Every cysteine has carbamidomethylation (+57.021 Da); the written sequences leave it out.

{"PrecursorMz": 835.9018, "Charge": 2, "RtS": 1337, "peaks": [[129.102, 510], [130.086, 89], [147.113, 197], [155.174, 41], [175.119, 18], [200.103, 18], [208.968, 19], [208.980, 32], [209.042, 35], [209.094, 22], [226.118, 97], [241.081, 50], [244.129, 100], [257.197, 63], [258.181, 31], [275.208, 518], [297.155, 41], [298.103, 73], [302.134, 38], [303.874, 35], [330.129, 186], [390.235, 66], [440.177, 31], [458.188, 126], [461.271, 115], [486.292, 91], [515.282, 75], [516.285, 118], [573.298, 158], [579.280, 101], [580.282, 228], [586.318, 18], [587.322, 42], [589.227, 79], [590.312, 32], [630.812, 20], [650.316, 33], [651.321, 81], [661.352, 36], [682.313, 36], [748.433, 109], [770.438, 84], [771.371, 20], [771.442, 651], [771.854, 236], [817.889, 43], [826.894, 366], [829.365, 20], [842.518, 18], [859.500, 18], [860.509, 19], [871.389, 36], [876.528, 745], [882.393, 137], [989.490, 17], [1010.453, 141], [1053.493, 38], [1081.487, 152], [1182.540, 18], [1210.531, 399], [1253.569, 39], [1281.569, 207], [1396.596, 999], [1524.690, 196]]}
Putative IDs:
#1 EN(-nh3)AIDRAEQAEADKK, probability 0.35
#2 EN(-nh3)ALDRAEQAEADKK, probability 0.35
Leucine and isoleucine cannot be told apart here.
Peak labels under the best match:
129.102 y1-18
130.086 y1-17
147.113 y1
200.103 int. QA
244.129 int. DK
257.197 y2-18
258.181 y2-17
275.208 y2
298.103 b3
390.235 y3
458.188 int. EQAE
461.271 y4
573.298 y10(2+)
590.312 y5
630.812 y11(2+)
661.352 y6
682.313 b6
826.894 p-18(2+)
882.393 b8
989.490 y9
1010.453 b9
1053.493 a10
1081.487 b10
1182.540 a11
1210.531 b11
1253.569 a12
1281.569 b12
1396.596 b13
1524.690 b14

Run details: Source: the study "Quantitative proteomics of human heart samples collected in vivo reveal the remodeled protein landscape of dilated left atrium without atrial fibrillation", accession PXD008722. The biological material was derived from Homo sapiens. Conditions of this sample: material: right atrium biopsy; clinical group: mitral valve regurgitation; fraction: 5. The peptides come from proteins digested with trypsin. Instrument: Q Exactive (fragmentation by HCD).